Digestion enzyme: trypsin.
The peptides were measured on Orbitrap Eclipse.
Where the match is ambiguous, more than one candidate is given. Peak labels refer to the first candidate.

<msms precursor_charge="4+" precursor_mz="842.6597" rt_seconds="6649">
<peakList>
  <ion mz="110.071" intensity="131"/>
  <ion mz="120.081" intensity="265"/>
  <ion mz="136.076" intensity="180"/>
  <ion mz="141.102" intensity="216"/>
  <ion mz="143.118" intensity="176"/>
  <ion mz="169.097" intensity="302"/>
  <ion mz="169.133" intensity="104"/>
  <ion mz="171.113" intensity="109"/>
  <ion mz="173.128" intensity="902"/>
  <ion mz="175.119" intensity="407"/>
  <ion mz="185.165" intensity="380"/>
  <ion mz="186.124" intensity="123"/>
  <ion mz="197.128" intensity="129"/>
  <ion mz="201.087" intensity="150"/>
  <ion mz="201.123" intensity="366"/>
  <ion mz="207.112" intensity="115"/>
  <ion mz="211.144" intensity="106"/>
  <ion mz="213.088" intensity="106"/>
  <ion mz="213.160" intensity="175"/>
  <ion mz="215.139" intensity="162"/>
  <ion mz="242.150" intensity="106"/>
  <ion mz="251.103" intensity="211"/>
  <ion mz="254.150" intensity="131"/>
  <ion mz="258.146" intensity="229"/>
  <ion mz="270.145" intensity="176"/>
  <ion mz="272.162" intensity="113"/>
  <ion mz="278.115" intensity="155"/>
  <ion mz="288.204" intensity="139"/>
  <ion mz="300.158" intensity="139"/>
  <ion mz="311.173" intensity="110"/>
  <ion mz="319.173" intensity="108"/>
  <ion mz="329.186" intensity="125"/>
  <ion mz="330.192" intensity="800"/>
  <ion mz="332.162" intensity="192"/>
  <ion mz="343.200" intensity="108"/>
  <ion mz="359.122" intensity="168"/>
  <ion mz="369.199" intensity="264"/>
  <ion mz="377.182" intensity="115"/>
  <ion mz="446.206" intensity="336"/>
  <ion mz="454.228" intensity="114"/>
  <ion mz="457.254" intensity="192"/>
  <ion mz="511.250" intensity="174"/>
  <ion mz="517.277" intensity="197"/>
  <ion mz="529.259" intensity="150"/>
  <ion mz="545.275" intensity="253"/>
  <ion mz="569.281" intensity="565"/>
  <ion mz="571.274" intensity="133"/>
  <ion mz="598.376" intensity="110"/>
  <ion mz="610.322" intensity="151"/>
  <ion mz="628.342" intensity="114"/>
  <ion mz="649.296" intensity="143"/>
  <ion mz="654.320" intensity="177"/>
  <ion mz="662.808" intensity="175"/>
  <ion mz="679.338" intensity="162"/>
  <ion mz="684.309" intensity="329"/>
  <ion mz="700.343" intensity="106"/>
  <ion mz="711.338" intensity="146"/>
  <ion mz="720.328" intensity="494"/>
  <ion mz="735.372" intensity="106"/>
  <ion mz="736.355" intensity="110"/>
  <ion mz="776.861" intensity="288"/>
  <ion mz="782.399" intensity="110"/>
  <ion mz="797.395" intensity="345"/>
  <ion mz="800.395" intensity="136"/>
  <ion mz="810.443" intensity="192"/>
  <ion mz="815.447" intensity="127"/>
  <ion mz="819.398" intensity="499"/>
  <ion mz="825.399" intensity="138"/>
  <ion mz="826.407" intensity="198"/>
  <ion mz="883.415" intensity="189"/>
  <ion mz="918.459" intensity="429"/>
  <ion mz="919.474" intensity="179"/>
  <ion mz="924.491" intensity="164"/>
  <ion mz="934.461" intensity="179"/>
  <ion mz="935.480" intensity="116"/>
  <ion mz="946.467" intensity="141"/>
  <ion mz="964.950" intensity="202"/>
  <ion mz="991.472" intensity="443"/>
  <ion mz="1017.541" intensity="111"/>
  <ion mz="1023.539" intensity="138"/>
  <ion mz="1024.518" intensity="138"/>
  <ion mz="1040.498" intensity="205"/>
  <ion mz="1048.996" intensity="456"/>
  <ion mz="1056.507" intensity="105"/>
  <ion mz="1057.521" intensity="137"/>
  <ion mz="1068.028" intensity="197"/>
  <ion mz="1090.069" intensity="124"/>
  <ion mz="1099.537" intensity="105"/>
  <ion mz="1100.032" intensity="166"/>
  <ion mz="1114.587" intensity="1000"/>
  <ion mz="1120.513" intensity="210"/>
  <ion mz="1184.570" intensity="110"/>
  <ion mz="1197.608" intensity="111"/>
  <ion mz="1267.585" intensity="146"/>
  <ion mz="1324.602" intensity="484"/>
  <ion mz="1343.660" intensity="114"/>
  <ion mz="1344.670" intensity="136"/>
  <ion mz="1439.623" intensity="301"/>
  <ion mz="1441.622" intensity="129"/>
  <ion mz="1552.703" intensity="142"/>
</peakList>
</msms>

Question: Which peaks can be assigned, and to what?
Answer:
110.071 immonium H
120.081 immonium F
136.076 immonium Y
141.102 internal-PA-CO
143.118 internal-IG-CO
169.097 internal-PA
171.113 internal-IG
173.128 a2
175.119 y1
185.165 internal-VL-CO
197.128 internal-IT-H2O
201.087 internal-AE
201.123 b2
213.160 internal-VL
215.139 internal-IT
242.150 internal-IGA
254.150 internal-VAT-H2O
258.146 b3
270.145 internal-TPA
272.162 internal-VAT
278.115 internal-YN
300.158 internal-AEV
311.173 b4-H2O
329.186 b4
332.162 internal-PAY
343.200 internal-AGIT
369.199 y3
377.182 internal-YNV
446.206 internal-PAYN
511.250 b6-H2O
529.259 b6
545.275 internal-PAYNV
569.281 y5
610.322 b7-H2O
628.342 b7
662.808 y12++
684.309 y6
720.328 y13++
776.861 y14++
782.399 b9-H2O
797.395 y7
826.407 y15++
883.415 y16++
934.461 y8
964.950 y17++
991.472 y9
1040.498 y19-NH3++
1048.996 y19++
1056.507 y31+++
1057.521 b12
1120.513 y10
1184.570 y22++
1267.585 y11
1324.602 y12
1439.623 y13
1552.703 y14

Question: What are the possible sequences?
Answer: SIGAAEVATEAGITPAYNVLDGFEGHLDAEGHR, secure

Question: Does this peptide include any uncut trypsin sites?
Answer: It has none.

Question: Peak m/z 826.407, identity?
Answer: At m/z 826.407: y15++, corresponding to the last 15 residues (VLDGFEGHLDAEGHR), charge 2+.